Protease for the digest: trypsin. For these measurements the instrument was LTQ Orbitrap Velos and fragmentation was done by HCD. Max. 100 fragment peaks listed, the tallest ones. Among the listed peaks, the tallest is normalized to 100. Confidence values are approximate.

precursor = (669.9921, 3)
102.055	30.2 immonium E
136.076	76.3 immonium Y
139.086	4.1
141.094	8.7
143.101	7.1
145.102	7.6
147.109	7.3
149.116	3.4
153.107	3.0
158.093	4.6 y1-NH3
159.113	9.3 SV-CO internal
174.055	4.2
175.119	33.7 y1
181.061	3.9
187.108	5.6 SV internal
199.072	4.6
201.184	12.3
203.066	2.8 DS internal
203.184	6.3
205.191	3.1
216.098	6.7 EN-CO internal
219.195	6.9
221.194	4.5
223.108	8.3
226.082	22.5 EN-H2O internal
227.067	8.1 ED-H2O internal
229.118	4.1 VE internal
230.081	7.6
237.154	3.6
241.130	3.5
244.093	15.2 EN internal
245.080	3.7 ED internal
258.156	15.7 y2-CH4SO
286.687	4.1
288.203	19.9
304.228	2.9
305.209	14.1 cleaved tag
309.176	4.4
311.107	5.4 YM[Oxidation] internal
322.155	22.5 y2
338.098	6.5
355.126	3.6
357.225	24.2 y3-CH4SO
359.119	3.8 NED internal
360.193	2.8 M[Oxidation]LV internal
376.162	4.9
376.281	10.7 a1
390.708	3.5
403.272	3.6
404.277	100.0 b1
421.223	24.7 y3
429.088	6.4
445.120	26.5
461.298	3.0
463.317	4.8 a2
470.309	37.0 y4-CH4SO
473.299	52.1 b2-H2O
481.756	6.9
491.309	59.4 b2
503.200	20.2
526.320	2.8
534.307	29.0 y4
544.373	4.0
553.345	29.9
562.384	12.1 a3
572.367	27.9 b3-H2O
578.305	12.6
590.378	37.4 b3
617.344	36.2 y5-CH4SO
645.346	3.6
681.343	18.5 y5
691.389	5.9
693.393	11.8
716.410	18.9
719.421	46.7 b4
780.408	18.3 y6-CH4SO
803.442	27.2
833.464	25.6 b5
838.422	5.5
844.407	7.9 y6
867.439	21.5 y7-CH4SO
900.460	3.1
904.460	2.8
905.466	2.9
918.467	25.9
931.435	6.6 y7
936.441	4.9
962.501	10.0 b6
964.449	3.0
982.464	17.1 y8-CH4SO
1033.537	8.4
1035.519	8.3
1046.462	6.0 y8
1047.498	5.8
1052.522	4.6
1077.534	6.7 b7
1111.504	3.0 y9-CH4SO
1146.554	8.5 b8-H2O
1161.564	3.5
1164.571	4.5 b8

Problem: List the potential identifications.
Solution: [iTRAQ8plex]-VSVENEDSYM[Oxidation]LVM[Oxidation]R
Conf.: high, 99%

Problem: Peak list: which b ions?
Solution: b1, b2, b3, b4, b5, b6, b7 and b8.

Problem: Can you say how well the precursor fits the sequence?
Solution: Calc. m/z 669.9938, error -2.5 ppm.

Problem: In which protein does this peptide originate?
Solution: Phosphatidylinositol 5-phosphate 4-kinase type-2 gamma (Pip4k2c, O88370, Rattus norvegicus), residues 191 to 204.

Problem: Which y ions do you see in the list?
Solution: y1, y2, y3, y4, y5, y6, y7 and y8.